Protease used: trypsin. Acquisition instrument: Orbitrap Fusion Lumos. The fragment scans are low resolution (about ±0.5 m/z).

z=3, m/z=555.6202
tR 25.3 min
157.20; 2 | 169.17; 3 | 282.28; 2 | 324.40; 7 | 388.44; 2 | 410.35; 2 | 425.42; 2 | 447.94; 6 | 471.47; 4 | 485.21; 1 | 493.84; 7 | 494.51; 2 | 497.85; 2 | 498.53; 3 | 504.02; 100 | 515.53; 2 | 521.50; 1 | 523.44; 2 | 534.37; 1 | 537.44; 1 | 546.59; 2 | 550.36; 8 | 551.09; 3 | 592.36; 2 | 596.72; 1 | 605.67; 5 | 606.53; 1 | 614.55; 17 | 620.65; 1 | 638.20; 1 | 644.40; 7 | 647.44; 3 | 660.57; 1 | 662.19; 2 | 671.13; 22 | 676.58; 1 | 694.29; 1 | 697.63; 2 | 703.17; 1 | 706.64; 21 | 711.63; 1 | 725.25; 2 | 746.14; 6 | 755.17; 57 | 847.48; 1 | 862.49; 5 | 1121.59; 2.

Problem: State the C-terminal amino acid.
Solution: Arginine, symbol R.

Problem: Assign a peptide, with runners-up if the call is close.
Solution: GVPAIQLHSDSGDRGR - secure

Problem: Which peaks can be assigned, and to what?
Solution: y6++ = 324.40 | y8++ = 425.42 | y13+++ = 471.47 | y9++ = 493.84 | y14+++ = 504.02 | y10++ = 550.36 | y11++ = 614.55 | y6+ = 647.44 | y12++ = 671.13 | y13++ = 706.64 | y14++ = 755.17